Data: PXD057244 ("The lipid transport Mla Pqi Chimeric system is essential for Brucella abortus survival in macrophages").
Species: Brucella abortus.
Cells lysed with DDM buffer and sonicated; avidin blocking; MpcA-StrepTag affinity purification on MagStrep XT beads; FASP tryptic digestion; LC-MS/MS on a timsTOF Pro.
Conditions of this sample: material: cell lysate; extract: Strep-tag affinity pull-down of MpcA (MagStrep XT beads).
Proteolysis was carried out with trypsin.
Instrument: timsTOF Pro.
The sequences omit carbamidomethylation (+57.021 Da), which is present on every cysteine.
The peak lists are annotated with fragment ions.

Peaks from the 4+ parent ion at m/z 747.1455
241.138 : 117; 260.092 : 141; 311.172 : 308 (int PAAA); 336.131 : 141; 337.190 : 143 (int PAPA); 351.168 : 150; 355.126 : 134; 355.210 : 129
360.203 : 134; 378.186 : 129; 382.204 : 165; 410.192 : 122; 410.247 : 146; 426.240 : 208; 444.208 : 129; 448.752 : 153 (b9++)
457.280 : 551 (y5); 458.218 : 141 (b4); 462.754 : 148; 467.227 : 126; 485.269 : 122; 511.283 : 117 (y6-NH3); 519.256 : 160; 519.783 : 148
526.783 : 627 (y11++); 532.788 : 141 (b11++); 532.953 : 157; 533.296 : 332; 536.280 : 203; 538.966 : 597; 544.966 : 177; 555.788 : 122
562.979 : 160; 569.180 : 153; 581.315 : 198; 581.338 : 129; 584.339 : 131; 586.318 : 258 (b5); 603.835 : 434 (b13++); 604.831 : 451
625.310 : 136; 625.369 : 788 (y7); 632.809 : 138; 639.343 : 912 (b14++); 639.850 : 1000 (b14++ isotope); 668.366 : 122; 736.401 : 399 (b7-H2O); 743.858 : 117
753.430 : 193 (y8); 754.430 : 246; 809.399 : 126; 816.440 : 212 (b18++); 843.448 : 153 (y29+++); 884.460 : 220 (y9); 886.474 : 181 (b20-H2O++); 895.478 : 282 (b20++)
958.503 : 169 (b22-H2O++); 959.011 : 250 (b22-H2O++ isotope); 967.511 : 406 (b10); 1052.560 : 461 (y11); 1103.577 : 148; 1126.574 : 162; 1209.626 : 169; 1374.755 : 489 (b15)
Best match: KEEAKPAAAAPAAAPVASASSGPAMQPAPAAAK (probable, 90%)
Elemental formula: C129H213N37O42S
Calculated mass: 2984.5390 Da
Error: +4.7 ppm
Matched intensity: 57%
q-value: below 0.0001
From protein: Dihydrolipoyllysine-residue succinyltransferase component of 2-oxoglutarate dehydrogenase complex (sucB, Q57AX6)
Position in protein: 91-123
Species: Brucella abortus
Measured neutral mass: 2984.553 Da